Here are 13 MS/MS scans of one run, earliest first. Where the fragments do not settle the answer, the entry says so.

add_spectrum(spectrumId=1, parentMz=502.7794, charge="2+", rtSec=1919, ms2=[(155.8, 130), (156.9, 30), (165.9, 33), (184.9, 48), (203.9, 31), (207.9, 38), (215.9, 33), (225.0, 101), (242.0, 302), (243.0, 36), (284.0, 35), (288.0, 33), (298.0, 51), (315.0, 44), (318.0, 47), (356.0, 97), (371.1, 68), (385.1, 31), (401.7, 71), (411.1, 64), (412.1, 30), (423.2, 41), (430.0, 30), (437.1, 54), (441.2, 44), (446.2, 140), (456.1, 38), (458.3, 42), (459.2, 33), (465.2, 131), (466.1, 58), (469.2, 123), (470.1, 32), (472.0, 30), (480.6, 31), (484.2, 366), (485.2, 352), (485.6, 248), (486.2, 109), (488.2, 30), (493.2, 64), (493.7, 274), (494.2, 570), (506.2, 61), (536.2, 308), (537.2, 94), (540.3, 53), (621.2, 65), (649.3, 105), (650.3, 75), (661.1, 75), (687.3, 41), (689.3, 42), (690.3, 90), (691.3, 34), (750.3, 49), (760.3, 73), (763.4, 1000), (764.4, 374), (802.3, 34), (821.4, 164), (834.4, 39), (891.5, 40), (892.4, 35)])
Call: IQNLAFNGK
Estimated probability: 99%
Error: -0.8 ppm
Backbone bonds with an ion: 6 of 8
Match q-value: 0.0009
Explained peaks: b2-NH3 = 225.0, b2 = 242.0, y3 = 318.0, b3 = 356.0, a4 = 441.2, y8++ = 446.2, y4 = 465.2, b4 = 469.2, b4 isotope = 470.1, prec-H2O++ = 494.2, y5 = 536.2, y5 isotope = 537.2, b5 = 540.3, y6 = 649.3, b6 = 687.3, y7 = 763.4, y7 isotope = 764.4

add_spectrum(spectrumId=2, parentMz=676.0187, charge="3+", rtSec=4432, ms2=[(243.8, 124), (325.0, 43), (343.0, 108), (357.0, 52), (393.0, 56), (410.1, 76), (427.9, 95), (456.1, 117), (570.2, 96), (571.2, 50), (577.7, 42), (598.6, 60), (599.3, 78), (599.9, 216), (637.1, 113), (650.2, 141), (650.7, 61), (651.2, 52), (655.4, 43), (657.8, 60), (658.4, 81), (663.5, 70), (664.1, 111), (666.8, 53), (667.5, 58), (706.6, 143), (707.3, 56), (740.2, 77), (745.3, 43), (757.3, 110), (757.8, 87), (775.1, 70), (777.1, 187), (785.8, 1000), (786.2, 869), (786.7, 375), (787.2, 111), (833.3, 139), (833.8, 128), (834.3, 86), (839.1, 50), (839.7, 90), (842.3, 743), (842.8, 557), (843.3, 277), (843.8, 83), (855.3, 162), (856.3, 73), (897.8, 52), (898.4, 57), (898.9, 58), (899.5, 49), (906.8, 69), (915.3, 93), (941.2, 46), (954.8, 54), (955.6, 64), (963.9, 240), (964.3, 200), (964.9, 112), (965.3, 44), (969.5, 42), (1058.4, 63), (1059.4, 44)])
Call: VN[+0.9840]QIGTLTETLDAVNTAHK
Estimated probability: 70%
Other possibilities: VNQ[+0.9840]IGTLTETLDAVNTAHK, probability 10%; VNQIGTLTETLDAVN[+0.9840]TAHK, probability 5%
Same sequence; the site is what is uncertain.
Explained peaks (first sequence): b3-H2O = 325.0, b3 = 343.0, y4 or b4 = 456.1, y5 = 570.2, y11++ = 599.9, y12++ = 650.2, y13++ = 706.6, y7 = 740.2, y14++ = 757.3, y15++ or b15++ = 785.8, y16-H2O++ = 833.3, y16++ = 842.3, y8 = 855.3, y8 isotope = 856.3, y18++ = 963.9, b10 = 1058.4, b10 isotope = 1059.4

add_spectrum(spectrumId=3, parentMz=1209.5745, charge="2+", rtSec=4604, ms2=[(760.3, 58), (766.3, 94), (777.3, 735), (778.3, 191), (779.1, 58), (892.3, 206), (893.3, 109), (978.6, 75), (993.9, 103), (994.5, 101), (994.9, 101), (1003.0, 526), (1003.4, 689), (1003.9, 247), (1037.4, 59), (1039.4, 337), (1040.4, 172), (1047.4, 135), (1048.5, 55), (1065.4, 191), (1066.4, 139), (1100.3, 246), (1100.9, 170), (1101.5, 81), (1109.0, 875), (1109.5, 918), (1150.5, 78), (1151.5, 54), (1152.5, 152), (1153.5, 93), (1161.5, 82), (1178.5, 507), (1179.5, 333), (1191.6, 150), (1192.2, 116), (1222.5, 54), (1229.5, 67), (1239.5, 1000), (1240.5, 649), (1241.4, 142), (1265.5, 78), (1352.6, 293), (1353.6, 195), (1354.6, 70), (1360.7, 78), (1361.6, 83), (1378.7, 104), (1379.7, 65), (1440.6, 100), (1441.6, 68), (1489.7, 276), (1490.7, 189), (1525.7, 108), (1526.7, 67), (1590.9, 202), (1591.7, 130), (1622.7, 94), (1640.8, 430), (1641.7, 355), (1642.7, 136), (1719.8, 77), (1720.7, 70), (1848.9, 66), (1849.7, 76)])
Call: SLPDGVEETHISLFDGTNC[+57.0215]GLR isolated at M+1
Estimated probability: 99%
Backbone bonds with an ion: 12 of 21
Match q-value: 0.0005
Explained peaks: y7-NH3 = 760.3, y7 = 777.3, y7 isotope = 778.3, y8 = 892.3, y8 isotope = 893.3, y18-H2O++ = 993.9, y18++ = 1003.4, a10 = 1037.4, y9 = 1039.4, y9 isotope = 1040.4, b10-H2O = 1047.4, b10 = 1065.4, b10 isotope = 1066.4, y20++ = 1109.5, a11 = 1150.5, y10 = 1152.5, y10 isotope = 1153.5, b11 = 1178.5, b11 isotope = 1179.5, y11-NH3 = 1222.5, y11 = 1239.5, y11 isotope = 1240.5, b12 = 1265.5, y12 = 1352.6, y12 isotope = 1353.6, b13-H2O = 1360.7, b13 = 1378.7, b13 isotope = 1379.7, y13 = 1489.7, y13 isotope = 1490.7, b14 = 1525.7, b14 isotope = 1526.7, y14 = 1590.9, y14 isotope = 1591.7, b15-H2O = 1622.7, b15 = 1640.8, b15 isotope = 1641.7, y15 = 1719.8, y15 isotope = 1720.7, y16 = 1848.9

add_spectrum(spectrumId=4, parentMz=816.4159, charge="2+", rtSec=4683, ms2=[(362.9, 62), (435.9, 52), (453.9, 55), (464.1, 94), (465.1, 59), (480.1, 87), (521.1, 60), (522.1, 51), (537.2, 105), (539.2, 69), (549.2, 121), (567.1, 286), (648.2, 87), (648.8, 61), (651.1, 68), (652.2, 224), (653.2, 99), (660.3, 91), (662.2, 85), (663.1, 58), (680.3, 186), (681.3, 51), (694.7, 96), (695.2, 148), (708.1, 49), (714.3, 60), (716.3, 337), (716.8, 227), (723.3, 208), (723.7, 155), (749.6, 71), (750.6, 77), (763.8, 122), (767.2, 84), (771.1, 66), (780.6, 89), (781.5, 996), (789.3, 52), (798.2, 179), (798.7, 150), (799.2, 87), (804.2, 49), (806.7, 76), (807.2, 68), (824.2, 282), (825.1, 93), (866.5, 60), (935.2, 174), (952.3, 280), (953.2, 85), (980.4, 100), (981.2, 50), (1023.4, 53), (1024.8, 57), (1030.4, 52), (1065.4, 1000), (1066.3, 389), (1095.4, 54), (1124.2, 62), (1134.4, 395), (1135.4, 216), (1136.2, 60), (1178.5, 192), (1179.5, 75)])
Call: ADGPLILQGDN[+0.9840]GFSVK
Estimated probability: 98%
Error: -1.8 ppm
Backbone bonds with an ion: 10 of 15
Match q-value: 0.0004
Explained peaks: y4 = 480.1, y5 = 537.2, a6 = 539.2, b6-H2O = 549.2, b6 = 567.1, y6 = 652.2, y6 isotope = 653.2, b7-H2O = 662.2, b7 = 680.3, b7 isotope = 681.3, y13++ = 694.7, y14++ = 723.3, y7 = 767.2, y8 = 824.2, y8 isotope = 825.1, y9 = 952.3, y9 isotope = 953.2, b10 = 980.4, b10 isotope = 981.2, y10 = 1065.4, y10 isotope = 1066.3, b11 = 1095.4, b12-H2O = 1134.4, y11 = 1178.5, y11 isotope = 1179.5

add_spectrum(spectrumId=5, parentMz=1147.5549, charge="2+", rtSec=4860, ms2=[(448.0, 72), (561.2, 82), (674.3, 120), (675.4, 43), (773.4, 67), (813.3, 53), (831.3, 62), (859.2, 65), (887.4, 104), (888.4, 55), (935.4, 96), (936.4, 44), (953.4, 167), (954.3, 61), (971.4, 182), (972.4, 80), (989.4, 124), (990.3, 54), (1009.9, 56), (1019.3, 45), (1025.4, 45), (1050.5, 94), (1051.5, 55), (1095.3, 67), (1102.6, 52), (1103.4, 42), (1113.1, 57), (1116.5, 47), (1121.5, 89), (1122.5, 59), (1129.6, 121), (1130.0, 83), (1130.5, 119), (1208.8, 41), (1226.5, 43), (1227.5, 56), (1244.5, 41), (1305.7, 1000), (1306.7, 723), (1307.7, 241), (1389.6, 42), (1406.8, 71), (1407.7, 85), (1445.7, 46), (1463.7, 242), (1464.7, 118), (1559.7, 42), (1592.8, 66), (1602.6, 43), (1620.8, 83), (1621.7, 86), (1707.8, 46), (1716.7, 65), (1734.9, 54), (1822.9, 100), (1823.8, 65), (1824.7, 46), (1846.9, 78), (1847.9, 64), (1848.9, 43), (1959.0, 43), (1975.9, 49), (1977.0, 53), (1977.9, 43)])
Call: GSITIDDEGTPSAYNVLIEN[+0.9840]GK
Estimated probability: 90%
Error: -0.4 ppm
Backbone bonds with an ion: 14 of 21
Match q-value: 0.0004
Explained peaks: y4 = 448.0, y5 = 561.2, y6 = 674.3, y6 isotope = 675.4, y7 = 773.4, b8-H2O = 813.3, b8 = 831.3, y8 = 887.4, b10-H2O = 971.4, b10-H2O isotope = 972.4, b10 = 989.4, b10 isotope = 990.3, y9 = 1050.5, y9 isotope = 1051.5, y10 = 1121.5, y10 isotope = 1122.5, y11 = 1208.8, b13-H2O = 1226.5, b13 = 1244.5, y12 = 1305.7, y12 isotope = 1306.7, y13 = 1406.8, b14 = 1407.7, y14-H2O = 1445.7, y14 = 1463.7, y14 isotope = 1464.7, b16-H2O = 1602.6, b16 = 1620.8, b16 isotope = 1621.7, y16 = 1707.8, b17-NH3 = 1716.7, y17 = 1822.9, y17 isotope = 1823.8, b18 = 1846.9, b18 isotope = 1847.9, b19-NH3 = 1959.0, b19 = 1975.9, b19 isotope = 1977.0

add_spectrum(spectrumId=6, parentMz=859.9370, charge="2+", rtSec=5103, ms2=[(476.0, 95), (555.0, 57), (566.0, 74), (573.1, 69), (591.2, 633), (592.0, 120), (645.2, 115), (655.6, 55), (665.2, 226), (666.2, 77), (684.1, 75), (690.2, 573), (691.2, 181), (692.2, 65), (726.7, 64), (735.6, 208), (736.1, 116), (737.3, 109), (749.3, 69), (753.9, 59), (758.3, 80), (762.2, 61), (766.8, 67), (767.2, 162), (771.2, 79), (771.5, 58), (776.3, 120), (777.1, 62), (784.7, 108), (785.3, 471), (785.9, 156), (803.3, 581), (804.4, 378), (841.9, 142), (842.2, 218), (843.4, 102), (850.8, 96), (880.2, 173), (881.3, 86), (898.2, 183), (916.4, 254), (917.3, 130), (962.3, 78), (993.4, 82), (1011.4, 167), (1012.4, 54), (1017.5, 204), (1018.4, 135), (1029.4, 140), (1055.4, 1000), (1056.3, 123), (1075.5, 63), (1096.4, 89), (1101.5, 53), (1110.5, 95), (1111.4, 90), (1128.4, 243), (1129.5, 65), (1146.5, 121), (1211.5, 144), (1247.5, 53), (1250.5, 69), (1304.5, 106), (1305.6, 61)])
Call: EGLDGTETIIVN[+0.9840]GLMR
Estimated probability: 95%
Error: +2.2 ppm
Backbone bonds with an ion: 10 of 15
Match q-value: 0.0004
Explained peaks: y4 = 476.0, b6-H2O = 555.0, b6 = 573.1, y5 = 591.2, y5 isotope = 592.0, b7-H2O = 684.1, y6 = 690.2, y6 isotope = 691.2, y14++ = 766.8, b8-H2O or y7-H2O = 785.3, y7 = 803.3, y7 isotope = 804.4, prec-H2O++ = 850.8, b9-H2O = 898.2, y8 = 916.4, y8 isotope = 917.3, b10-H2O = 1011.4, b10-H2O isotope = 1012.4, y9 = 1017.5, y9 isotope = 1018.4, b10 = 1029.4, b11-H2O = 1110.5, b11 = 1128.4, y10 = 1146.5, y11 = 1247.5, y12 = 1304.5, y12 isotope = 1305.6

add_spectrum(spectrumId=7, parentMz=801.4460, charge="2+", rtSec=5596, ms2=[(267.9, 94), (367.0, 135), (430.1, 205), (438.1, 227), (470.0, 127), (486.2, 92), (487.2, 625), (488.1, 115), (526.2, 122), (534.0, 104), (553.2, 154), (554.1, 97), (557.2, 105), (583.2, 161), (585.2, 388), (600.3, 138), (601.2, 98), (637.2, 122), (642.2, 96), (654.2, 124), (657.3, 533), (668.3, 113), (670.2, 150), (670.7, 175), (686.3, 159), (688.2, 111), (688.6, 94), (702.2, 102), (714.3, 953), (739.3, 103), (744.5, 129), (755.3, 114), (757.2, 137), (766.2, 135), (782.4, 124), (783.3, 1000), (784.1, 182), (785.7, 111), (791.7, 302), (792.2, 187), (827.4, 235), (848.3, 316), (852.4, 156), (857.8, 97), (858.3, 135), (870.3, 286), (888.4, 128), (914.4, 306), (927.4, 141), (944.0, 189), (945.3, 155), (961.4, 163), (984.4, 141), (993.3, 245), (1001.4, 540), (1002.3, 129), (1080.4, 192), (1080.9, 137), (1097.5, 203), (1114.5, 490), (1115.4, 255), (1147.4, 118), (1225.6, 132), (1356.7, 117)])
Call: EASSILSSLGGIGAIAR
Estimated probability: 99%
Error: -0.6 ppm
Backbone bonds with an ion: 10 of 16
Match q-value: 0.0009
Explained peaks: y4 = 430.1, b5-H2O = 470.0, y5 = 487.2, b5 = 488.1, b6-H2O = 583.2, y6 = 600.3, b6 = 601.2, y7 = 657.3, b7-H2O = 670.2, b7 = 688.2, y8 = 714.3, b8-H2O = 757.2, prec-H2O++ = 792.2, y9 = 827.4, b9-H2O = 870.3, b9 = 888.4, y10 = 914.4, b10-H2O = 927.4, b10 = 945.3, b11-H2O = 984.4, y11 = 1001.4, y12-NH3 or b12-H2O = 1097.5, y12 = 1114.5, b14-H2O = 1225.6, b15 = 1356.7

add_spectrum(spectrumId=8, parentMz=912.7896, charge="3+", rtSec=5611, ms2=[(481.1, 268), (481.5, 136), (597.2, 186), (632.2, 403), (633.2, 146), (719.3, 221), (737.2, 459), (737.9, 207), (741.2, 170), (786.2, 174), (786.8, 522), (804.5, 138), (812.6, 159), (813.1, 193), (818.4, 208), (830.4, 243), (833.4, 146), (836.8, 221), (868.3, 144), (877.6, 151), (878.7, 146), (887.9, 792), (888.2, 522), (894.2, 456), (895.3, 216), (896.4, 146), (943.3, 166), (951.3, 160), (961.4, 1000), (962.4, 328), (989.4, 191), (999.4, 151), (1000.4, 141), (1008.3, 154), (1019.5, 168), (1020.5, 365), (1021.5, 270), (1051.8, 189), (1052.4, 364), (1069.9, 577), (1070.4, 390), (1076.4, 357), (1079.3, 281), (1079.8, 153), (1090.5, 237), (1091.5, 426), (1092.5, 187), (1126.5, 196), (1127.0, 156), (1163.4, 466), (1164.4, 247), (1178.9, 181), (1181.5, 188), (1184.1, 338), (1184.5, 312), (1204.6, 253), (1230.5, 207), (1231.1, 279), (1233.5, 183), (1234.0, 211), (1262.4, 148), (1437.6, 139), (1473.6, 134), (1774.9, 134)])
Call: AVVVDLPDDAHDILVSDPTMADAVTR isolated at M+1
Estimated probability: 90%
Backbone bonds with an ion: 11 of 25
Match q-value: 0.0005
Explained peaks: y9++ = 481.1, b6 = 597.2, y6 = 632.2, y6 isotope = 633.2, b14++ = 737.2, b15++ = 786.8, b16++ = 830.4, b17++ = 887.9, y9-H2O = 943.3, y9 = 961.4, y9 isotope = 962.4, b20++ = 1052.4, y20++ = 1069.9, y10 = 1076.4, y21++ = 1126.5, y11 = 1163.4, y11 isotope = 1164.4, b23++ = 1181.5, y22++ = 1184.1, b24++ = 1231.1, y23++ = 1234.0, y12 = 1262.4, b14 = 1473.6, b17 = 1774.9

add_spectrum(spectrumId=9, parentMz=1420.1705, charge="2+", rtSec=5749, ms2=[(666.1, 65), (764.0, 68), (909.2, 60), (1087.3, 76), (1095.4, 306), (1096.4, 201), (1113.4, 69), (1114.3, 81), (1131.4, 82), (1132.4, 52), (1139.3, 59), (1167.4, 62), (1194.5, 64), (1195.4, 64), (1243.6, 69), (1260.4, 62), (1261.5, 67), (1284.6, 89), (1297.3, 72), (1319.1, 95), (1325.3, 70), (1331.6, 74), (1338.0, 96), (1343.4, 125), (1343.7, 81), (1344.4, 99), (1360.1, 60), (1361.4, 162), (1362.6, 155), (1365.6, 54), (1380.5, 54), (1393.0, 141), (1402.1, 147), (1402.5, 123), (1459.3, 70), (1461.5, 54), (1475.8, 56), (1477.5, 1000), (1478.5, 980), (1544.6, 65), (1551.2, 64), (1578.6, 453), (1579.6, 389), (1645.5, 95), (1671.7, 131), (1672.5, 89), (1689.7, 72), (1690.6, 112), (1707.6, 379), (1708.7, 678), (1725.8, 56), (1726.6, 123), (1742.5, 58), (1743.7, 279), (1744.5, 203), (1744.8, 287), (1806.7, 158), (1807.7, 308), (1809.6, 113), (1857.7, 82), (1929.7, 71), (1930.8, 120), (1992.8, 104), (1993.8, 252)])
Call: IASSGQSSQWVETPWVWNEGYGELK isolated at M+1
Estimated probability: 85%
Other possibilities: anything else, probability 15%
Backbone bonds with an ion: 10 of 24
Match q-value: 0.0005
Explained peaks: y6 = 666.1, y8 = 909.2, y9 = 1095.4, y9 isotope = 1096.4, b11-H2O = 1113.4, b11-NH3 = 1114.3, b11 = 1131.4, b11 isotope = 1132.4, y10 = 1194.5, b12 = 1260.4, b13-H2O = 1343.4, y11-H2O = 1362.6, y11 = 1380.5, y12 = 1477.5, y12 isotope = 1478.5, y13 = 1578.6, y13 isotope = 1579.6, y14-H2O = 1689.7, y14-NH3 = 1690.6, y14 = 1707.6, b16-H2O = 1725.8, b16-NH3 = 1726.6, b16 = 1743.7, y15 = 1806.7, b17 = 1929.7, y16 = 1992.8

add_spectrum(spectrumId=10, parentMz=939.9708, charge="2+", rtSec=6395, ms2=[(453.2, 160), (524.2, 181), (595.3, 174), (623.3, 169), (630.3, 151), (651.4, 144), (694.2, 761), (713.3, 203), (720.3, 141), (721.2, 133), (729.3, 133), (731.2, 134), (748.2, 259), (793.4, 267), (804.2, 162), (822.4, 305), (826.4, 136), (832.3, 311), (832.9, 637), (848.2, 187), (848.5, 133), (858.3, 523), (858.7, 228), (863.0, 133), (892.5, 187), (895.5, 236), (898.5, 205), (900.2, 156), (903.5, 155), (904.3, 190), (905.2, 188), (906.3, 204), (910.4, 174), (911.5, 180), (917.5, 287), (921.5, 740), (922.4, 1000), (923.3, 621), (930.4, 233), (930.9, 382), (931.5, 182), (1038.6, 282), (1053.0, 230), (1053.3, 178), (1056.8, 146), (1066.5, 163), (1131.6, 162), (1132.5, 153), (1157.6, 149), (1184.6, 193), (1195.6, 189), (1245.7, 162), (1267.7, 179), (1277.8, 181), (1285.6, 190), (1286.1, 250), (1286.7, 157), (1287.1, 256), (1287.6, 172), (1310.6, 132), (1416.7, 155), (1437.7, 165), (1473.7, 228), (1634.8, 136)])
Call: TLPEELFLLQTMGDDR isolated at M+1
Estimated probability: 98%
Backbone bonds with an ion: 8 of 15
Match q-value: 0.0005
Explained peaks: y6 = 694.2, y7 = 822.4, y14++ = 832.9, prec-H2O++ = 930.4, b9-H2O = 1038.6, b10 = 1184.6, y10 = 1195.6, b11-H2O = 1267.7, b11 = 1285.6, b12 = 1416.7, y12 = 1437.7, b13 = 1473.7

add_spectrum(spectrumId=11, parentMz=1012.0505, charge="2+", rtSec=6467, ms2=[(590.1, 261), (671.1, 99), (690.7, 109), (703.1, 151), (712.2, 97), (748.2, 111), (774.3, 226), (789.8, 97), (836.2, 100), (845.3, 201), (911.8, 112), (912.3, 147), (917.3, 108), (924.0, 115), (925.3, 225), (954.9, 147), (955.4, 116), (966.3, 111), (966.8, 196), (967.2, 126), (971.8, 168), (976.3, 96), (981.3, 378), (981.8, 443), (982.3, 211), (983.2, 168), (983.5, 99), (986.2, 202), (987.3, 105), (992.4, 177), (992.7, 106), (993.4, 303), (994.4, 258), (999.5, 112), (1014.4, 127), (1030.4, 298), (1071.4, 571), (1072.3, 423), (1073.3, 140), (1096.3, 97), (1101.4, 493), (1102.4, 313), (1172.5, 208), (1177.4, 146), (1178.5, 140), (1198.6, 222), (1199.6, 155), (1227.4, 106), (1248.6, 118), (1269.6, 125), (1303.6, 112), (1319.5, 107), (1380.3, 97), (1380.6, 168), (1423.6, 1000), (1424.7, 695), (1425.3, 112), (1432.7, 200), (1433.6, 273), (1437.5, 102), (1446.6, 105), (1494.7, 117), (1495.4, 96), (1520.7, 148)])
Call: AQPVLDLLAANAAALSEGAAR isolated at M+1
Estimated probability: 75%
Other possibilities: anything else, probability 25%
Explained peaks: y6 = 590.1, y7 = 703.1, y8 = 774.3, y9 = 845.3, b10 = 992.4, y11 = 1030.4, y12 = 1101.4, y12 isotope = 1102.4, y13 = 1172.5, b12 = 1177.4, b13 = 1248.6, y15-H2O = 1380.6, b15 = 1432.7

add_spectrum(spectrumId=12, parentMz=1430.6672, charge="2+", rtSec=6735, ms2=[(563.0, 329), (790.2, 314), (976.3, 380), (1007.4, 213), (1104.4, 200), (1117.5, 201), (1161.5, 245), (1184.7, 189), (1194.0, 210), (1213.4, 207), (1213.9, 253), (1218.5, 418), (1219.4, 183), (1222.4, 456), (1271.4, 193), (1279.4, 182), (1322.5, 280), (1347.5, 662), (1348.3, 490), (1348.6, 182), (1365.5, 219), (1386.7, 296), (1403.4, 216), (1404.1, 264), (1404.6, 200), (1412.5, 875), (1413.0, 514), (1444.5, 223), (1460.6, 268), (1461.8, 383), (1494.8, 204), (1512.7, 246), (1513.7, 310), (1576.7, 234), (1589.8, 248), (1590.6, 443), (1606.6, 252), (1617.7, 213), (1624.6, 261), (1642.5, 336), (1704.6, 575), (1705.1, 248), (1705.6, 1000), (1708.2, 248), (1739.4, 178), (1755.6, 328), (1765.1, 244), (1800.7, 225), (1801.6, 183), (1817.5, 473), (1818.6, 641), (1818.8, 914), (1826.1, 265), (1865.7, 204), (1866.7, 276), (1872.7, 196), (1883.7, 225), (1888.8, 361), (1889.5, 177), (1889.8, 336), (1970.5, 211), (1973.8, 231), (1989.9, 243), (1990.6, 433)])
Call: ESLSGPALDTALDELENQWNLGESDR isolated at M+1
Estimated probability: 99%
Backbone bonds with an ion: 14 of 25
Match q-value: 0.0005
Explained peaks: y5 = 563.0, y7 = 790.2, y8 = 976.3, y9 = 1104.4, y10 = 1218.5, y10 isotope = 1219.4, y22++ = 1222.4, y11 = 1347.5, y25++ = 1365.5, y12 = 1460.6, b15 = 1512.7, y13 = 1589.8, y14 = 1704.6, b17 = 1755.6, y15-NH3 = 1800.7, y15-NH3 isotope = 1801.6, y15 = 1817.5, y15 isotope = 1818.6, b18-H2O = 1865.7, b18-NH3 = 1866.7, b18 = 1883.7, y16 = 1888.8, y17 = 1989.9

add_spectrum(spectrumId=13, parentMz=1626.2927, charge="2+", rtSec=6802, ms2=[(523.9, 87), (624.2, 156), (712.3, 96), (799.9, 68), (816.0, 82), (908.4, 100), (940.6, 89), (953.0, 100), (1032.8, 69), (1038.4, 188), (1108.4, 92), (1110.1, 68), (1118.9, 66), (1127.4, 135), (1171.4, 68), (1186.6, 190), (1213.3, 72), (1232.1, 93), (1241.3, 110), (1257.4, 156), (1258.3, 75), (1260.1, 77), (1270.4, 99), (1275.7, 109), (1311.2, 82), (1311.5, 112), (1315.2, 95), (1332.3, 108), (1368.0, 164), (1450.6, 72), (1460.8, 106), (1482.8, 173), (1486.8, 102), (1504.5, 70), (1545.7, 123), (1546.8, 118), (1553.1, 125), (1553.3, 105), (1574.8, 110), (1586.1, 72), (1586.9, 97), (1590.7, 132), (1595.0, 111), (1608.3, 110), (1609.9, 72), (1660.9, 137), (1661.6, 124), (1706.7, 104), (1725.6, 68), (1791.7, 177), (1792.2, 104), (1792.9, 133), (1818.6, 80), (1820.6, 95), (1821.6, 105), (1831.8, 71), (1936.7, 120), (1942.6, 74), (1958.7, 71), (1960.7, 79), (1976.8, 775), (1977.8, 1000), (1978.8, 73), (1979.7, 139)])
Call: SDSQVIN[+0.9840]QLAAFGQMDDDEGTVLSQVELLK
Estimated probability: 45%
Other possibilities: SDSQVINQLAAFGQMDDDEGTVLSQVELLK isolated at M+1, probability 15%; SDSQVINQ[+0.9840]LAAFGQMDDDEGTVLSQVELLK, probability 15%; SDSQ[+0.9840]VINQLAAFGQMDDDEGTVLSQVELLK, probability 10%; anything else, probability 15%
The 1 Da shift has two readings: isotope or deamidation.
Explained peaks (first sequence): y6-NH3 = 712.3, y11 = 1186.6, b12-H2O = 1257.4, b12-H2O isotope = 1258.3, b12 = 1275.7, y24++ = 1311.5, y25++ = 1368.0, b14 = 1460.8, y14 = 1545.7, y14 isotope = 1546.8, b15-NH3 = 1574.8, y15 = 1660.9, b16 = 1706.7, y16 = 1791.7, b18 = 1936.7, y18-H2O = 1958.7, y18 = 1976.8, y18 isotope = 1977.8

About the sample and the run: Sample origin: Rhizobium cf. leguminosarum. Conditions of this sample: material: whole cell lysate; treatment: sulfoquinovose. Protease for the digest: trypsin. Acquisition: CID on LTQ Orbitrap Elite. Low-resolution MS/MS; allow 0.5 m/z on fragment masses.